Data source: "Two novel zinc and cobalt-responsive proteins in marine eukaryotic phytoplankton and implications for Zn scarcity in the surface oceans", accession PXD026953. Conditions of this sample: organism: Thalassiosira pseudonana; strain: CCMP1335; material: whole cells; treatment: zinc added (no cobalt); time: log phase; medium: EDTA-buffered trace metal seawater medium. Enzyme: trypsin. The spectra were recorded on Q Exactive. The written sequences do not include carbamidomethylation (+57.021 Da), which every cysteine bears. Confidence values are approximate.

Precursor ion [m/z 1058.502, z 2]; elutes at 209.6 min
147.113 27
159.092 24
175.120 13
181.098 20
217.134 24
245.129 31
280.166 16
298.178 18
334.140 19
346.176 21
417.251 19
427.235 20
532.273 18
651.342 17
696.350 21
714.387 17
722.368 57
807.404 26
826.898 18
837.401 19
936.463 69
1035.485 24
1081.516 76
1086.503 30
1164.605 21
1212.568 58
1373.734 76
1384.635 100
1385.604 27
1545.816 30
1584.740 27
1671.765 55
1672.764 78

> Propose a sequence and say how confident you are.
FPTVSSLGDMPFDAFELDK
ID confidence: firm

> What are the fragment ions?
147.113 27 y1+
159.092 24 ?
175.120 13 ?
181.098 20 ?
217.134 24 a2+
245.129 31 b2+
280.166 16 PTV-H2O internal
298.178 18 PTV internal
334.140 19 FDA internal
346.176 21 b3+
417.251 19 ?
427.235 20 b4-H2O+
532.273 18 b5+
651.342 17 y5+
696.350 21 ?
714.387 17 b7-H2O+
722.368 57 y6+
807.404 26 ?
826.898 18 ?
837.401 19 y7+
936.463 69 ?
1035.485 24 b10+
1081.516 76 y9+
1086.503 30 ?
1164.605 21 ?
1212.568 58 y10+
1373.734 76 ?
1384.635 100 y12+
1385.604 27 ?
1545.816 30 ?
1584.740 27 y14+
1671.765 55 y15+
1672.764 78 y15+ M+1

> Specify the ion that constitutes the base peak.
The peak at m/z 1384.635 is the ion y12+, which here means the last 12 residues (GDMPFDAFELDK), charge 1+.

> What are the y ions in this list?
y1, y5, y6, y7, y9, y10, y12, y14 and y15.